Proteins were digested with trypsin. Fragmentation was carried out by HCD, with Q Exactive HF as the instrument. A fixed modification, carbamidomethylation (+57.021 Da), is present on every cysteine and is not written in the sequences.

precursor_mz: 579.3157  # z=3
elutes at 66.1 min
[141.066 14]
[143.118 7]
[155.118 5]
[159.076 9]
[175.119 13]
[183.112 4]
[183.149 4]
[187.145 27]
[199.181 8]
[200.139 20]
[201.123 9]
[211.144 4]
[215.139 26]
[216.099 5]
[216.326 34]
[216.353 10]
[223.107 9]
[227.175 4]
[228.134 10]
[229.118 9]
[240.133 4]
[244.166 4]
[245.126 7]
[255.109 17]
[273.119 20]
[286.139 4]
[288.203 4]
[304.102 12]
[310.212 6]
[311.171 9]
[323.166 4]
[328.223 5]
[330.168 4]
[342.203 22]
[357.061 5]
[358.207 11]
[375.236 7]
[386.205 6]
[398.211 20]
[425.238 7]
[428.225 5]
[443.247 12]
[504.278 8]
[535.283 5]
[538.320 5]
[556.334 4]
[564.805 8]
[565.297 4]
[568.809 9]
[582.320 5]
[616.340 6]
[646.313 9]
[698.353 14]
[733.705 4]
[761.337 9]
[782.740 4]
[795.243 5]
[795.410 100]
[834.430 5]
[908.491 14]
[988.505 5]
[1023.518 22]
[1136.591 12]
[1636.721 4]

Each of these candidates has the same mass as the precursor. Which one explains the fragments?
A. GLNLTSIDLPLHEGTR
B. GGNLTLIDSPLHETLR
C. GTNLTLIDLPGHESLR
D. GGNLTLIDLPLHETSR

Candidate C. Totals of matched b and y ions: 1 for A, 2 for B, 14 for C and 1 for D.

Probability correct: 0.99
Peak labels: 141.07: b2-H2O+, 159.08: b2+, 175.12: y1+, 183.11: internal SL-H2O, 183.15: internal LP-CO, 187.15: internal LT-CO, 199.18: internal LI-CO, 200.14: internal NL-CO, 201.12: internal SL, 211.14: internal LP, 215.14: internal LT, 216.10: internal TN, 227.18: internal LI, 228.13: internal NL, 229.12: internal ID, 245.13: a3+, 255.11: b3-H2O+, 273.12: b3+, 288.20: y2+, 310.21: internal LTL-H2O, 328.22: internal LTL, 330.17: internal ESL, 342.20: internal LID, 358.21: y3-NH3+, 375.24: y3+, 386.21: b4+, 398.21: y7++, 443.25: internal TLID, 504.28: y4+, 568.81: y10++, 582.32: b6-H2O+, 616.34: y11-H2O++, 698.35: y6+, 795.41: y7+, 908.49: y8+, 1023.52: y9+, 1136.59: y10+